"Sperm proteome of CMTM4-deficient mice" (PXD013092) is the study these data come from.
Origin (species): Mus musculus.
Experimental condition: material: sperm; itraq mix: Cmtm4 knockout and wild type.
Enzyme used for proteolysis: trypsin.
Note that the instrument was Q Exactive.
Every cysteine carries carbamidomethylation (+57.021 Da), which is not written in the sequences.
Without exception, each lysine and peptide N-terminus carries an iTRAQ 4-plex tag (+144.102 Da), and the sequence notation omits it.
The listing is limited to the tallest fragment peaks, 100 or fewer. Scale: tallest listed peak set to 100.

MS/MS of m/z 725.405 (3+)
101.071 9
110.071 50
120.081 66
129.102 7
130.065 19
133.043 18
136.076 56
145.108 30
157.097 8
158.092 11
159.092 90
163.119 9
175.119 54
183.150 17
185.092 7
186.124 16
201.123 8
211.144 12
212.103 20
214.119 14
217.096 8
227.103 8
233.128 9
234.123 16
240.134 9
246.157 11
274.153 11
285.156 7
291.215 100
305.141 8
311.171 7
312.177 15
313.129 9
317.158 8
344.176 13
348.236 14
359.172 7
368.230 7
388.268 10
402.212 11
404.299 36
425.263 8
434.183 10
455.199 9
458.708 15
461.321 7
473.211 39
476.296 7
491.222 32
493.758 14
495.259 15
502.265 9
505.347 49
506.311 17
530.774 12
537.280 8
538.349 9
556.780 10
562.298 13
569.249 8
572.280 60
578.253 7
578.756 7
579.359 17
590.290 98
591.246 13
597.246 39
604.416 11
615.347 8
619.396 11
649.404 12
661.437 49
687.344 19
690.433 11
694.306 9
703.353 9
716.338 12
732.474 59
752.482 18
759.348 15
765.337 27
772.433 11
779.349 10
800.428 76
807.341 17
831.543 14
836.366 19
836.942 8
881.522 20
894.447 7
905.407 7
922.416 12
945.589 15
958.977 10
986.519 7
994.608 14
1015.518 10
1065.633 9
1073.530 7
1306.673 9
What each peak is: 291.22 [y1], 404.30 [y2], 505.35 [y3], 604.42 [y4], 661.44 [y5], 732.47 [y6], 831.54 [y7], 945.59 [y8], 317.16 [b2], 491.22 [b4], 590.29 [b5], 687.34 [b6], 800.43 [b7], 1073.53 [b9], 473.21 [b4-H2O], 572.28 [b5-H2O], 562.30 [a5], 772.43 [a7], 285.16 [internal NVA], 159.09 [W immonium], 145.11 [intact tag]
Rank 1: GDSSVPIWSGVNVAGVTLK
Certainty: confident, 99%
Alternatives: n/a
Molecular formula: C92[13C]6H160N24[15N]2O29 | Monoisotopic mass: 2173.1987 Da | Intensity explained: 43% | Bond coverage: 14 of 18 | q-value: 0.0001 | Source protein: L-lactate dehydrogenase C chain (Ldhc, P00342) | Position in protein: 194-212 | Specificity: one end was not made by the enzyme